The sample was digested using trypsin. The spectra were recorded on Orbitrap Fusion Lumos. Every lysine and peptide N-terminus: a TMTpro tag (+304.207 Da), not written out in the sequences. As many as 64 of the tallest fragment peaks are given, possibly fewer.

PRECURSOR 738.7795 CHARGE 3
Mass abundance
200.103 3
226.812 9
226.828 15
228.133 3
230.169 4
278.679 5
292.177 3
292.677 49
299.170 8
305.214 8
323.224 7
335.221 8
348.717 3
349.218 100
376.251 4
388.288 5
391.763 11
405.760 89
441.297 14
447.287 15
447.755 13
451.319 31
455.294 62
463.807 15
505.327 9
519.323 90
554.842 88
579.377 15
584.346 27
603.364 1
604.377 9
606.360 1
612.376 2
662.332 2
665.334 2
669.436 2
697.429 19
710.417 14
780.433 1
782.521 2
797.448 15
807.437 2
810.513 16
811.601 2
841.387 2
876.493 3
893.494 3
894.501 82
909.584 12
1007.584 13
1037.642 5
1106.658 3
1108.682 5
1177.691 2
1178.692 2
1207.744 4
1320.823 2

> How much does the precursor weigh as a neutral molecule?
Computed: 2213.317 Da. Method: (m/z − 1.00728) × 3.

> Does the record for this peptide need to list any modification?
No.

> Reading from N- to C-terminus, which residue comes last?
Lysine (K)

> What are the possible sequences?
AAHLLVQAVLPSMQK
Conf.: confident, 99%

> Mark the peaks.
int. QA 200.10; int. VQ 228.13; b3++ 292.68; int. VQA 299.17; whole tag 305.21; b4++ 349.22; b1 376.25; b5++ 405.76; b2 447.29; y5++ 447.76; y1 451.32; b6++ 455.29; b7++ 519.32; b8++ 554.84; y2 579.38; b3 584.35; b9++ 604.38; a4 669.44; b4 697.43; y3 710.42; a5 782.52; y4 797.45; b5 810.51; y5-H2O 876.49; y5 894.50; b6 909.58; y6 1007.58; b7 1037.64; y7 1106.66; b8 1108.68; y8 1177.69; y8 iso1 1178.69; b9 1207.74; b10 1320.82

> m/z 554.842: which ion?
Peak m/z 554.842 -> b8++: the first 8 residues (AAHLLVQA), charge 2+.

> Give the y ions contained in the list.
y1, y2, y3, y4, y5, y6, y7 and y8.